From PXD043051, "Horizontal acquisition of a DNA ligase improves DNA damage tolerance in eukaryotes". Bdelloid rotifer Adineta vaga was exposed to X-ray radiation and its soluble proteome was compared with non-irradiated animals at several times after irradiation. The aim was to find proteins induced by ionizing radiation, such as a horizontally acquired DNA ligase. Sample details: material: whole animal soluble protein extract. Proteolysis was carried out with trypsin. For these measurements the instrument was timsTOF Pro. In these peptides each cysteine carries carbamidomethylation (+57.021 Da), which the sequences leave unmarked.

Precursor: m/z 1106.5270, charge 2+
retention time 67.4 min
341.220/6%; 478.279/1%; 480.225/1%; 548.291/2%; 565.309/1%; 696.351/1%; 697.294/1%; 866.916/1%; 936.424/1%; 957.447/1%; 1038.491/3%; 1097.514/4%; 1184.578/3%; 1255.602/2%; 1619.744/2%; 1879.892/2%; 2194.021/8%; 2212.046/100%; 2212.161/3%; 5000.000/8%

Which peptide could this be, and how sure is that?
FGQFLSNYAFGHFMSHPPK
Reliability: very high, 99%
Next best: none in contention

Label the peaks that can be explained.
{"y3": 341.220, "y4": 478.279, "b4": 480.225, "y5-17": 548.291, "y5": 565.309, "y6": 696.351, "y15^2": 866.916, "b16^2": 936.424, "b8": 957.447, "parent-18^2": 1097.514, "y10": 1184.578, "y11": 1255.602, "y14": 1619.744, "y16": 1879.892, "parent": 2212.046}